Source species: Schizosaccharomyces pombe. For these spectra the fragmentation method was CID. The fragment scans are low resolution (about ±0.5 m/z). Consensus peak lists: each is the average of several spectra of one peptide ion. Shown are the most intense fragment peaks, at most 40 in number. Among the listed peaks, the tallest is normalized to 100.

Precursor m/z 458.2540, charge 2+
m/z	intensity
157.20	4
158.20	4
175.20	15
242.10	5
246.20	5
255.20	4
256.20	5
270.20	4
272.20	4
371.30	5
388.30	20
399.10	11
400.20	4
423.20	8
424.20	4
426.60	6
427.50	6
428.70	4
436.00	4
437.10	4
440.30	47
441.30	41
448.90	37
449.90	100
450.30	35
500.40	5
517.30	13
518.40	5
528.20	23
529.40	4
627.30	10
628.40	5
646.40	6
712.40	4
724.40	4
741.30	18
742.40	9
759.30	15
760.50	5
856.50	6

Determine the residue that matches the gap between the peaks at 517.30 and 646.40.
Difference 129.10, in line with glutamate (E) (residue mass 129.04).

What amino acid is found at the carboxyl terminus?
That is arginine (R).

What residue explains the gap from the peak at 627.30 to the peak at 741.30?
Subtraction gives 114.00, which matches the residue mass of asparagine (N) (114.04).

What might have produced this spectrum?
RLEEVNR
Chance of being right: 0.99

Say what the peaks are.
- y1, 175.20
- y3, 388.30
- y4, 517.30
- y5, 646.40
- y6, 759.30
- b2, 270.20
- b3, 399.10
- b4, 528.20
- b5, 627.30
- b6, 741.30
- y1-H2O, 157.20
- y1-NH3, 158.20
- y2-NH3, 272.20
- b6-NH3, 724.40
- a2, 242.10
- prec-H2O^2, 448.90
- b3 M+1, 400.20
- y4 M+1, 518.40
- b6 M+1, 742.40

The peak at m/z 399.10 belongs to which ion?
The signal at m/z 399.10 is annotated b3: the first 3 residues (RLE), charge 1+.